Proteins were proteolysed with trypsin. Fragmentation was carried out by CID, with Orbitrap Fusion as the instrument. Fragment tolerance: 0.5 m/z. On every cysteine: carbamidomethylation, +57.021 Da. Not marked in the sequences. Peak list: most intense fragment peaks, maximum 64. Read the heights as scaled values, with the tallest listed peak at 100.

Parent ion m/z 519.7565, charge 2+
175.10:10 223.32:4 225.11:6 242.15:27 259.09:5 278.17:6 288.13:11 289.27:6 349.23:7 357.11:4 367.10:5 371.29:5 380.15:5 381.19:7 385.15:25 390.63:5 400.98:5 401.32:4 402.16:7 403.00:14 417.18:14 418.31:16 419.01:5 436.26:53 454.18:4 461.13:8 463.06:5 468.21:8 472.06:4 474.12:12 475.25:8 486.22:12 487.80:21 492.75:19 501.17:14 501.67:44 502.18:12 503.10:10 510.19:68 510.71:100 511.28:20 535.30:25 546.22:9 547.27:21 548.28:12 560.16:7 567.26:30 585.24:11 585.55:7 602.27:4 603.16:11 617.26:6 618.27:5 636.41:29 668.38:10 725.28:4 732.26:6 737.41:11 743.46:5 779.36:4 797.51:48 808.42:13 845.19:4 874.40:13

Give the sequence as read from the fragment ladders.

Converting the precursor at m/z 519.7565 (2+) to neutral mass gives 1037.498 Da.

y ions: C-terminus first, starting mass water plus a proton (19.018):
y2 278.17: +259.15 = a gap, perhaps C(+57.02) + V, or K/Q + M
y3 349.23: +71.06 = A
y4 436.26: +87.03 = S
y5 535.30: +99.04 = V
y6 636.41: +101.11 = T
y7 737.41: +101.00 = T
y8 808.42: +71.01 = A
Step from the final y ion to the whole peptide (MH+): 230.09 = a gap, perhaps D + D, or E + T, or M + V

What the steps support is (230.09 Da)ATTVSA(259.15 Da); they leave the rest open.

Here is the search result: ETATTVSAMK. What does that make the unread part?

- ET: calculated 230.090, observed 230.09
- MK: calculated 259.135, observed 259.15
Whole peptide: calculated 1037.506 Da, measured 1037.498.

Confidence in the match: almost certain, 99%
Assignments: 278.17 is y2, 349.23 is y3, 385.15 is b4-18, 418.31 is y4-18, 436.26 is y4, 486.22 is b5-18, 510.71 is p-18(2+), 535.30 is y5, 585.24 is b6-18, 603.16 is b6, 636.41 is y6, 737.41 is y7, 743.46 is b8-18, 808.42 is y8, 874.40 is b9-18